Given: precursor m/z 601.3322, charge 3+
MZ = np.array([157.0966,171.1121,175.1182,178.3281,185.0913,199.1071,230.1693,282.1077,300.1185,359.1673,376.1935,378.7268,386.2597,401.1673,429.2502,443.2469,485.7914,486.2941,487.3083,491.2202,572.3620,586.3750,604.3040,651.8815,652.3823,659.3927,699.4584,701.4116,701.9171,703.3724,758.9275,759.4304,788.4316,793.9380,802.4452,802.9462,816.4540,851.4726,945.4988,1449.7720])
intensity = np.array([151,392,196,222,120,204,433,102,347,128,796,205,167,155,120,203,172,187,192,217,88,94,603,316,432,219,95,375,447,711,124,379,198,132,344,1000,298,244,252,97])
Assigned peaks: y1 +R (175.1182); y3 +NS (376.1935); y4 +D (491.2202); y5 +L (604.3040); y6 +V (703.3724); y7 +L (816.4540); y8 +E (945.4988); y9++ +K(tmt) (651.8815); y10++ +V (701.4116); y11++ +D (758.9275); y12++ +S (802.4452); b2 +TP (199.1071); b4 +SD (401.1673); b6++ +VK(tmt) (429.2502); y3-NH3 (359.1673); y12-NH3++ (793.9380); a2 (171.1121); PS-CO internal (157.0966); PS internal (185.0913); PSD-H2O internal (282.1077); PSD internal (300.1185); K(tmt)E internal (487.3083); DVK(tmt) internal (572.3620); VK(tmt)E internal (586.3750); SDVK(tmt) internal (659.3927); VK(tmt)EL internal (699.4584); cleaved tag (230.1693); y9++ isotope (652.3823); y10++ isotope (701.9171)
Shortlist:
#1 TPSDVK(tmt)ELVLDNSR (0.99)
Error: -2.0 ppm
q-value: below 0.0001
Protein match: Acidic leucine-rich nuclear phosphoprotein 32 family member A (ANP32A, P39687)
Protein's organism: Homo sapiens
Observed mass: 1800.975 Da

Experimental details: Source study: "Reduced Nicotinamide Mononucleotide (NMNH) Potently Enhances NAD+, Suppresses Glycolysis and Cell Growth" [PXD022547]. The sample was sourced from Homo sapiens. Sample conditions: material: cultured cells. Digestion of the proteins employed trypsin. Acquired on Orbitrap Fusion Lumos with HCD.